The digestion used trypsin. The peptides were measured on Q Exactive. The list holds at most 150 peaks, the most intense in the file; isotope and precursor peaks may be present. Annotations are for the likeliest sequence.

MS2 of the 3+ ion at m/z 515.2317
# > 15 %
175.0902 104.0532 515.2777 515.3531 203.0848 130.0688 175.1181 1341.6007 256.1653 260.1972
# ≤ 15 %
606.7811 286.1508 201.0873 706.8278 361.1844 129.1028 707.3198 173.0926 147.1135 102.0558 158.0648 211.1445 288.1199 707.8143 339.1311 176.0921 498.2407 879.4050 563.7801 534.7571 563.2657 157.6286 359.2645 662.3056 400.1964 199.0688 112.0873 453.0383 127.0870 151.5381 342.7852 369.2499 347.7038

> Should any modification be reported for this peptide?
No, none to report.

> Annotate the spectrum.
a2 at 175.09, imm. M at 104.05, b2 at 203.08, y1 at 175.12, y12 at 1341.60, y11++ at 606.78, y2-H2O at 286.15, internal-AE at 201.09, y13++ at 706.83, y3 at 361.18, internal-TA at 173.09, imm. E at 102.06, internal-AES at 288.12, a2 iso1 at 176.09, y7-NH3 at 879.41, y9++ at 534.76, y10++ at 563.27, y12-H2O++ at 662.31, imm. R-NH3 at 112.09

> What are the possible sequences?
MAESGTASEYRGER
Conf.: firm

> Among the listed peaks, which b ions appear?
b2.